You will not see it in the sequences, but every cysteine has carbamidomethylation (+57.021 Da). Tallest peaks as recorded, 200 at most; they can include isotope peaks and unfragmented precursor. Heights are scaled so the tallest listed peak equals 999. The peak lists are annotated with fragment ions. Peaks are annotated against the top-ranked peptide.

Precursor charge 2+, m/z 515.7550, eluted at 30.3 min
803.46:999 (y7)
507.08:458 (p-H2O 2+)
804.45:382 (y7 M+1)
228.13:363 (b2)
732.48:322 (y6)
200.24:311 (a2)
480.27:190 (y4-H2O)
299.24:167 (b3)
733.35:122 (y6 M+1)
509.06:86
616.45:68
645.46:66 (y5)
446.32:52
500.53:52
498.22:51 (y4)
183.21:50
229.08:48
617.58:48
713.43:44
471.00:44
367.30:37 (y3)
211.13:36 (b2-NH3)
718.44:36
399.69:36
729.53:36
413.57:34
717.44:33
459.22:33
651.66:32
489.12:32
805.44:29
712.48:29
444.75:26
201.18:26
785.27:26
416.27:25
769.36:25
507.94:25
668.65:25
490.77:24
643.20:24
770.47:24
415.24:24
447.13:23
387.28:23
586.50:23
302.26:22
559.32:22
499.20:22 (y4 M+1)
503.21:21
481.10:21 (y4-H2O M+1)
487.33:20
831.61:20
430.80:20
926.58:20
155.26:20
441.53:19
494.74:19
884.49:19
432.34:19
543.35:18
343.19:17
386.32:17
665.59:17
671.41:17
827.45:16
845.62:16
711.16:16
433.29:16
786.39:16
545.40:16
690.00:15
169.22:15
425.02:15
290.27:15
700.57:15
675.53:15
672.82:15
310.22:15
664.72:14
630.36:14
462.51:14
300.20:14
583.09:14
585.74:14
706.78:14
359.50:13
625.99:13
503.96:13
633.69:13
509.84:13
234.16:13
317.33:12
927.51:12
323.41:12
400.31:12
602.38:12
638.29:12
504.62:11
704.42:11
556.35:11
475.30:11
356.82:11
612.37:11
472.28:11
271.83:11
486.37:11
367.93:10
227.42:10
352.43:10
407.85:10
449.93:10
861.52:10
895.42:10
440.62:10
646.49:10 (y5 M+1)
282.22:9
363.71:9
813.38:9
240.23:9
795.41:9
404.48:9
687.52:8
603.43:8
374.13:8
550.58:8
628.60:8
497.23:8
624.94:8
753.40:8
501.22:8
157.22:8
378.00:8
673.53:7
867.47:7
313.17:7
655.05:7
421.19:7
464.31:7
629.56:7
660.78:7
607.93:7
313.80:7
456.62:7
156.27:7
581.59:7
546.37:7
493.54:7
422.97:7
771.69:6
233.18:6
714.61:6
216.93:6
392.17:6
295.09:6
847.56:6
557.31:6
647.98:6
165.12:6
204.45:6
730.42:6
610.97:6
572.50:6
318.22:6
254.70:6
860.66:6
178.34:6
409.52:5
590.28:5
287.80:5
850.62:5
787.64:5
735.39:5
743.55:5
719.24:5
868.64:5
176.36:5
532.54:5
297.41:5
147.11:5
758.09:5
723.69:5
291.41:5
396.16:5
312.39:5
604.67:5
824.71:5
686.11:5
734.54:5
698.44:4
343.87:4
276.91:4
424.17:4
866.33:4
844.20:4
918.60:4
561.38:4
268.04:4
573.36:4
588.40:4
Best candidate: NLASFMGYK (99%)
Formula: C47H71N11O13S
Theoretical neutral mass: 1029.4954 Da
Matched intensity: 57%
Backbone bonds with an ion: 5 of 8
Source protein: ATP-dependent 6-phosphofructokinase (pfkA, A0AAC9QW46)
Protein positions: 261-269
Species: Eubacterium limosum
Precursor neutral mass: 1029.495 Da
Residues the ladder does not order: N1-L2, G7-K9

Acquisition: Sample source (organism): Eubacterium limosum. Conditions of this sample: strain: ATCC 8486; genome: CP019962.1; material: cells; treatment: gamma-butyrobetaine as growth substrate; dose: 50 mM; medium: defined anaerobic low salt medium. Cleaved with trypsin. The experiment used Orbitrap Fusion as its mass spectrometer. Low-resolution MS/MS; allow 0.5 m/z on fragment masses.